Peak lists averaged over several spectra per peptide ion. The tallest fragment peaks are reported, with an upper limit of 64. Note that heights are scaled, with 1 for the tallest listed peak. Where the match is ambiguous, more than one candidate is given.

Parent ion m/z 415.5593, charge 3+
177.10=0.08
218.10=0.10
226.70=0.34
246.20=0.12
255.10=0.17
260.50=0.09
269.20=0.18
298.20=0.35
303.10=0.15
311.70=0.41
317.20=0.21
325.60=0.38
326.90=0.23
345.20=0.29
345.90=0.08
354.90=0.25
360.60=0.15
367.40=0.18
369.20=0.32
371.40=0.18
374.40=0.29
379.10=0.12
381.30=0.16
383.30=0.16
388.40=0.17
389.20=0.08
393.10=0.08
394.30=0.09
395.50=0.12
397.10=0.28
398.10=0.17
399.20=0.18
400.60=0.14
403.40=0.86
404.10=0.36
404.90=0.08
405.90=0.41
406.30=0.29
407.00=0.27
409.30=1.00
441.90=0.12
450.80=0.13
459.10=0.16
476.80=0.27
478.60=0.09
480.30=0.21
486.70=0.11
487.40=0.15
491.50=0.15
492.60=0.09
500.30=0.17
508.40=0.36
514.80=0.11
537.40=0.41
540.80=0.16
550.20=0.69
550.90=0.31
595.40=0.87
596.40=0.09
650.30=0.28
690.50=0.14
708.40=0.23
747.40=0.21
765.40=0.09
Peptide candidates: {"DHQVGLSYVVK": "99%"}
PTMs: none; Matched intensity: 38%; Bonds covered: 8 of 10; Source protein: Nucleoporin nup44 (nup44, O42963); Protein's organism: Schizosaccharomyces pombe; Order taken from the database: D1-Q3
Marked peaks: 246.20 y2, 269.20 b5 2+, 298.20 y5 2+, 325.60 b6 2+, 345.20 y3, 354.90 y6 2+, 369.20 b7 2+, 381.30 b3, 383.30 y7 2+, 450.80 b8 2+, 480.30 b4, 500.30 b9 2+, 508.40 y4, 537.40 b5, 550.20 b10 2+, 595.40 y5, 596.40 y5 13C, 650.30 b6, 708.40 y6, 765.40 y7

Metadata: Sample organism: Schizosaccharomyces pombe. Fragmented using CID. The fragment scans are low resolution (about ±0.5 m/z).